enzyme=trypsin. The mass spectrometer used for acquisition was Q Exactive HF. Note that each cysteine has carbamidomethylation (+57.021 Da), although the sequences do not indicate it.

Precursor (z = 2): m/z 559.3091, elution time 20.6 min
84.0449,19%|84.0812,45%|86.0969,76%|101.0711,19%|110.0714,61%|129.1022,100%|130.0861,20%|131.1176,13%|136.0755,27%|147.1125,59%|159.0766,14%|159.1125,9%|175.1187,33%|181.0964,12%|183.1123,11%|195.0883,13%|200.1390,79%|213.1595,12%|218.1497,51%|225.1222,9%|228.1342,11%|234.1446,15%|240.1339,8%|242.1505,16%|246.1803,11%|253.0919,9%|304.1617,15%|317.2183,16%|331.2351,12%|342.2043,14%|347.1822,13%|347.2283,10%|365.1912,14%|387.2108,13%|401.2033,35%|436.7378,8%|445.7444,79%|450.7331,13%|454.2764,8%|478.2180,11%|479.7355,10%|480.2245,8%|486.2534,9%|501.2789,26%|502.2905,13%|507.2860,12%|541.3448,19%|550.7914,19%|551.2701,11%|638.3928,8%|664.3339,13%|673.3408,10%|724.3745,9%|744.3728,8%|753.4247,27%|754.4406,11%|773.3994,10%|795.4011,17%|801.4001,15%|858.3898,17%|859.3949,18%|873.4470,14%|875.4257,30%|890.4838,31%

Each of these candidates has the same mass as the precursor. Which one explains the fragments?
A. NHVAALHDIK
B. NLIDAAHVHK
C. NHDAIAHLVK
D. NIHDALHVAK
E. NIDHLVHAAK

D

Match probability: 0.99
Fragment assignments:
129.1022 → y1-H2O
200.1390 → a2
445.7444 → y8(2+)
86.0969 → imm L/I
110.0714 → imm H
147.1125 → y1
218.1497 → y2
84.0812 → imm K-NH3
401.2033 → b7(2+)
890.4838 → y8
753.4247 → y7
130.0861 → y1-NH3
550.7914 → p-NH3(2+)
317.2183 → y3
801.4001 → b7
365.1912 → b3
502.2905 → y9(2+)
450.7331 → b8(2+)
664.3339 → b6
347.1822 → b3-H2O
228.1342 → b2
773.3994 → a7
253.0919 → internal-HD
486.2534 → b9(2+)
638.3928 → y6
454.2764 → y4
480.2245 → b4
436.7378 → y8-H2O(2+)